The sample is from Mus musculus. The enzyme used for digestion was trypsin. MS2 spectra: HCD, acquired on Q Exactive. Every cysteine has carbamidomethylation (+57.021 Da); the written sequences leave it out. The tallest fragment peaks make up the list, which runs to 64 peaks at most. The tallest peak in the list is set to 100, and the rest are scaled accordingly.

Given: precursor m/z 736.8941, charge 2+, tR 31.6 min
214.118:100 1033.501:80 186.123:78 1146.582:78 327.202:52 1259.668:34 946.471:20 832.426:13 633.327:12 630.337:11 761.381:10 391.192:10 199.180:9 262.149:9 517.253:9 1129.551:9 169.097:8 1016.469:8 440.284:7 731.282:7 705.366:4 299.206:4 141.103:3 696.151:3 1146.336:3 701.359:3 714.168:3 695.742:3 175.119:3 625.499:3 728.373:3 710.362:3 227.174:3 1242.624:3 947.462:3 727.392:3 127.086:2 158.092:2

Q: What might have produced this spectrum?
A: VNDLRK(+114.04)ELESR
How sure: very likely

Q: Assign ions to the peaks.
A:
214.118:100[b2] 1033.501:80[n/a] 186.123:78[a2] 1146.582:78[n/a] 327.202:52[n/a] 1259.668:34[y9] 946.471:20[n/a] 832.426:13[n/a] 633.327:12[n/a] 630.337:11[y9^2] 761.381:10[n/a] 391.192:10[y3] 199.180:9[n/a] 262.149:9[y2] 517.253:9[n/a] 1129.551:9[n/a] 169.097:8[n/a] 1016.469:8[n/a] 440.284:7[n/a] 731.282:7[n/a] 705.366:4[n/a] 299.206:4[n/a] 141.103:3[n/a] 696.151:3[n/a] 1146.336:3[n/a] 701.359:3[n/a] 714.168:3[n/a] 695.742:3[n/a] 175.119:3[y1] 625.499:3[n/a] 728.373:3[precursor-NH3^2] 710.362:3[n/a] 227.174:3[n/a] 1242.624:3[n/a] 947.462:3[n/a] 727.392:3[n/a] 127.086:2[n/a] 158.092:2[y1-NH3]

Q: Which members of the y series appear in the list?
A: y1, y2, y3 and y9.